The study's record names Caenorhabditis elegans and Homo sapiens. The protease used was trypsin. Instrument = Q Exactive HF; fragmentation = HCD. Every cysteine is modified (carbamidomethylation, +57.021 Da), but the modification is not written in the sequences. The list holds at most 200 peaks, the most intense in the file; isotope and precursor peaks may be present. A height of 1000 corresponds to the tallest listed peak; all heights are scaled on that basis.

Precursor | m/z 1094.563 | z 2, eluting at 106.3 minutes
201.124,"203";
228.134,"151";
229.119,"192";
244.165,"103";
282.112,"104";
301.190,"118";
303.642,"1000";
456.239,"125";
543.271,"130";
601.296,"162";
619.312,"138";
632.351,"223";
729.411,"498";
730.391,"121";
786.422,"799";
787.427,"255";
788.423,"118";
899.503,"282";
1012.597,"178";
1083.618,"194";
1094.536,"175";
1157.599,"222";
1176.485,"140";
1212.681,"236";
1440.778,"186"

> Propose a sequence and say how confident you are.
EVINYEDIEALIGPPPHGPK, probability 99%

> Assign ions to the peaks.
y2 244.17
y3 301.19
y6 632.35
y7 729.41
y8 786.42
y9 899.50
y10 1012.60
y11 1083.62
y12 1212.68
y14 1440.78
b2 229.12
b4 456.24
b5 619.31
b5-H2O 601.30
a2 201.12
int IN 228.13
y8 iso1 787.43